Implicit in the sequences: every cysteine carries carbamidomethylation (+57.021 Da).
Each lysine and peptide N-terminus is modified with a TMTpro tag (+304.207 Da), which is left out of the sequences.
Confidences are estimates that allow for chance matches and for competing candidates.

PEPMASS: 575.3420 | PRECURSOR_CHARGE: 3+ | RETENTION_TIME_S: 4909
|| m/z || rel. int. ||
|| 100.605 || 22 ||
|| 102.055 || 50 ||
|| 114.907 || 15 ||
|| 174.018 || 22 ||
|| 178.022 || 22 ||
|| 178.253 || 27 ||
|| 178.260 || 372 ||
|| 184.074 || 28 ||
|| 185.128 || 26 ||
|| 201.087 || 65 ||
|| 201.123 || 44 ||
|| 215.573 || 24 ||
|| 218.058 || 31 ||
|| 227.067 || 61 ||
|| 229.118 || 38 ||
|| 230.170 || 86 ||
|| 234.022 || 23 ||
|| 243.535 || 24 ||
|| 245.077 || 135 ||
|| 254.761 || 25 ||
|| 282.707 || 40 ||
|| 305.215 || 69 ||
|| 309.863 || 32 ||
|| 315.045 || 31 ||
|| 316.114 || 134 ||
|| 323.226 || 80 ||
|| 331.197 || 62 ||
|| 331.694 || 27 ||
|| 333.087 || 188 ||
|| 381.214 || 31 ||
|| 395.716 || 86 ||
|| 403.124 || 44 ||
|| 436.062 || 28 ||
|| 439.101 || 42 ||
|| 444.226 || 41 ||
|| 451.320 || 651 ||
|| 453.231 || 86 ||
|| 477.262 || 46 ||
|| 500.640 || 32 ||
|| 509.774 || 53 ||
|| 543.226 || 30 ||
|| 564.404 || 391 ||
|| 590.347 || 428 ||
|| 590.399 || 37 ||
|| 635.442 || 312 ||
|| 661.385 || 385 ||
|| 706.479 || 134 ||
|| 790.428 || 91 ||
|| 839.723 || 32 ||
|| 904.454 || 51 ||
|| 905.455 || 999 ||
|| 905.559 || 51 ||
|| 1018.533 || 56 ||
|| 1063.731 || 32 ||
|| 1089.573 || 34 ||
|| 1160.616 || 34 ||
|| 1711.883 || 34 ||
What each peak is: 451.320 = y1 +K, 564.404 = y2 +L, 282.707 = y2^2, 635.442 = y3 +A, 706.479 = y4 +A, 477.262 = b2 +DG, 590.347 = b3 +L, 661.385 = b4 +A, 790.428 = b5 +E, 905.455 = b6 +D, 1018.533 = b7 +L, 1089.573 = b8 +A, 1160.616 = b9 +A, 185.128 = internal LA, 201.087 = internal AE, 201.123 = internal DL-CO, 227.067 = internal ED-H2O, 229.118 = internal DL, 245.077 = internal ED, 316.114 = internal AED, 102.055 = Imm-E, 305.215 = intact tag
Best hit: DGLAEDLAALK (0.99)
Elemental formula: C64[13C]14H132N14[15N]4O24 | Share of listed intensity explained: 70% | Backbone bonds with an ion: 9 of 10 | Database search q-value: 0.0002

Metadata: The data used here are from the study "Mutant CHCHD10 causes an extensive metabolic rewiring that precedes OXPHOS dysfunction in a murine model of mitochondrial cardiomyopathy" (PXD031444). Sample: Mus musculus. Sample details: material: heart. Digest: trypsin. For these measurements the instrument was Orbitrap Fusion Lumos and fragmentation was done by HCD.